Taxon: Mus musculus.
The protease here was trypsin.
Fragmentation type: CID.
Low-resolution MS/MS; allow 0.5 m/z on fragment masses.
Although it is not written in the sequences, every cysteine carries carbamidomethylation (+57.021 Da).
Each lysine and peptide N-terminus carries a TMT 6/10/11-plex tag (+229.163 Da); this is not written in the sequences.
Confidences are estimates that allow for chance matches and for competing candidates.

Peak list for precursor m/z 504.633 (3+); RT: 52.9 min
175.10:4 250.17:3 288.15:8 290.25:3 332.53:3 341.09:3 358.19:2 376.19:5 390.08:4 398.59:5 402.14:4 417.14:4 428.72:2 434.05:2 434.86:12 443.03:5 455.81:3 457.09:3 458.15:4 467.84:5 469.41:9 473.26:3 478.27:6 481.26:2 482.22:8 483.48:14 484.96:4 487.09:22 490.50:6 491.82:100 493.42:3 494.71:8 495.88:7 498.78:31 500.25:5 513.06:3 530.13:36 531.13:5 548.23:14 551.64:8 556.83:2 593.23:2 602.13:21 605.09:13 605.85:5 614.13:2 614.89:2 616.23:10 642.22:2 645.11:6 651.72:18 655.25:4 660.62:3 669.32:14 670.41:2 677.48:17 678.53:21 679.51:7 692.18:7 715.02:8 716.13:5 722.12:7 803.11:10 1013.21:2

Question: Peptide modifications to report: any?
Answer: No reportable modification.

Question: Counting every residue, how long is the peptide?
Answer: 11 amino acid residues.

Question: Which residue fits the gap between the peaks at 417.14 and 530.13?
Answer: The distance between the peaks is 112.99, which fits the residue mass of leucine or isoleucine (L/I), 113.08.

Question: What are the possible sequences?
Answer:
- IRPISADLNQR (near certain, 99%)

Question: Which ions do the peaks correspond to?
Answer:
m/z 175.10: y1 +R
m/z 417.14: y3 +NQ
m/z 530.13: y4 +L
m/z 491.82: b7^2
m/z 548.23: b8^2 +L
m/z 669.32: b10^2 +NQ
m/z 498.78: p-H2O^3
m/z 531.13: y4 iso1

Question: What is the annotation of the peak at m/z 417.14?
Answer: Peak m/z 417.14 -> y3: the last 3 residues (NQR), charge 1+.